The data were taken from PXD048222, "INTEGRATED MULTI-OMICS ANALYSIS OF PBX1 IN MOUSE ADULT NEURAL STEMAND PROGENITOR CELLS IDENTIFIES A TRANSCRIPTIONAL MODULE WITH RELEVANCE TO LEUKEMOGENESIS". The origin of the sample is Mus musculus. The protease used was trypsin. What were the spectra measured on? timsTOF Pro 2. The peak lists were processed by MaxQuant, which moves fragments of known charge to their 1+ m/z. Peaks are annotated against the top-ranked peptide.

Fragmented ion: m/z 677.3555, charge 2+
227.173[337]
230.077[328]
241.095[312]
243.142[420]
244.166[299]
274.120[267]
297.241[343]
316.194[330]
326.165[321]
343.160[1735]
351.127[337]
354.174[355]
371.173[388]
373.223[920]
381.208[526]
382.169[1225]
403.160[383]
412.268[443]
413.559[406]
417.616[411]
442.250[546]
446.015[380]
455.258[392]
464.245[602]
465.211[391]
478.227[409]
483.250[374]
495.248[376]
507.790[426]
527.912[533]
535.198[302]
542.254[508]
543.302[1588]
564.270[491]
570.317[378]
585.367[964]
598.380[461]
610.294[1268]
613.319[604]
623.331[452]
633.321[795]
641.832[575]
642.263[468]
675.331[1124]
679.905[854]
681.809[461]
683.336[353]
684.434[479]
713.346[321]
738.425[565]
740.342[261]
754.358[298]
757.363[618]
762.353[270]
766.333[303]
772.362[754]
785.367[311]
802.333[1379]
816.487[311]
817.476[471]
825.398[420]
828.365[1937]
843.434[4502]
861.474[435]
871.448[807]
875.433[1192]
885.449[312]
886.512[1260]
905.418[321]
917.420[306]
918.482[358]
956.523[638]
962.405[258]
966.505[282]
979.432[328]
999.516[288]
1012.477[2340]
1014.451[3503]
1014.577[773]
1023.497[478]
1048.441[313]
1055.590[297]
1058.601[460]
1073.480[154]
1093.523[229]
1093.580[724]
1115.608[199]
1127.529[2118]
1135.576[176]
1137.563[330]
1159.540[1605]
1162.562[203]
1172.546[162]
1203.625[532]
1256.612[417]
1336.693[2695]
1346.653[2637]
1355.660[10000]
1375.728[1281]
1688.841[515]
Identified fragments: y6+ = 713.35 | y7+ +D = 828.37 | y8+ +W = 1014.45 | y9+ +I = 1127.53 | y9++ = 564.27 | b2+ +LI = 227.17
Best hit: LIIWDSYTTNK
Confidence in the match: 0.90
Molecular formula: C63H96N14O19 | Mass error: -0.9 ppm | Bonds covered: 4 of 10 | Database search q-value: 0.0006 | Measured neutral mass: 1352.696 Da